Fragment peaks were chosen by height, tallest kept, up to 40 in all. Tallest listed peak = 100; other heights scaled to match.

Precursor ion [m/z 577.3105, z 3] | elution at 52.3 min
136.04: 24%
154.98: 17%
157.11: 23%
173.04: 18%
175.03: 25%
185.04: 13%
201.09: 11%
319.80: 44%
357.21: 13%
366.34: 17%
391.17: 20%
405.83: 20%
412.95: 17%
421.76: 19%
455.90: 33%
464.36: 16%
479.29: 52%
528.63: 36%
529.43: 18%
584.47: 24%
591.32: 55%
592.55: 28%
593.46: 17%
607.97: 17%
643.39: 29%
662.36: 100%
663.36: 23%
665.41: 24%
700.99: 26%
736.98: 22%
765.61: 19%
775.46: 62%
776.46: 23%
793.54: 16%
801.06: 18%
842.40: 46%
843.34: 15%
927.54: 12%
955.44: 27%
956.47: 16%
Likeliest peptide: GSLGRENQLLASLSER, 99%
Modifications: none; Elemental formula: C71H124N24O26; Monoisotopic mass: 1728.9119 Da; Precursor error: -1.3 ppm; Explained intensity: 47%; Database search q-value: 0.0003; Organism: Mus musculus; Neutral mass: 1728.910 Da
Peak annotations:
y1: 175.03
y3: 391.17
y5: 591.32
y6: 662.36
y7: 775.46
y13^2: 736.98
y14^2: 793.54
b8: 842.40
b8^2: 421.76
b9: 955.44
y1-H2O: 157.11
y6+i: 663.36
y7+i: 776.46
b8+i: 843.34
b9+i: 956.47

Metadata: organism=Mus musculus. The sample: strain: Swiss; material: brain synaptic membrane fraction; time: postnatal day 15. The digest was prepared with trypsin. Fragmentation was carried out by HCD, with Orbitrap Fusion as the instrument. Fragment tolerance: 0.5 m/z.